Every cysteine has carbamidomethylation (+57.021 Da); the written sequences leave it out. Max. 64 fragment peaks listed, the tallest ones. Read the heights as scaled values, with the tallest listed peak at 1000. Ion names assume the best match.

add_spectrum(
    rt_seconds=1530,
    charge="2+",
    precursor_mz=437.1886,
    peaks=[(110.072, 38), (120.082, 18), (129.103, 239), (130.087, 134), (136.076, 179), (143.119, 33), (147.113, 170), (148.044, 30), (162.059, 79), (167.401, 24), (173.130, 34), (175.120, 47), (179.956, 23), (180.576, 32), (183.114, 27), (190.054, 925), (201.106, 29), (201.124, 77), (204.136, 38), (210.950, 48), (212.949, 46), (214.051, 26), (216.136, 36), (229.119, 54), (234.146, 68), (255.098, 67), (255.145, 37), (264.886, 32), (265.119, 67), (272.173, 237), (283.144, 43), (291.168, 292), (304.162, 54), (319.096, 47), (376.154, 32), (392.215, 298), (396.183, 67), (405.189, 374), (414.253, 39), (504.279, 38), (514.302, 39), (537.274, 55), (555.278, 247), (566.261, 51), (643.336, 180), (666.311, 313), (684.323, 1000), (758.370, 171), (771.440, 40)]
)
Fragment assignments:
  129.10 y1-H2O+
  130.09 y1-NH3+
  136.08 Imm-Y
  147.11 y1+
  162.06 a1+
  190.05 b1+
  216.14 y2-H2O+
  234.15 y2+
  255.10 b2-CH4SO+
  265.12 int YT
  291.17 y3+
  319.10 b2+
  392.22 y4+
  405.19 prec-CH4SO++
  537.27 y5-H2O+
  555.28 y5+
  666.31 y6-H2O+
  684.32 y6+
Proposed peptide: [Acetyl]-M[Oxidation]EYTGSK, near certain, 99%
Modifications: acetylation on the N-terminus and oxidation on M1; Theoretical neutral mass: 872.3586 Da; Intensity explained: 73%

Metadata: Taxonomy: Homo sapiens. Protein digestion was performed with trypsin. Fragmentation was carried out by HCD.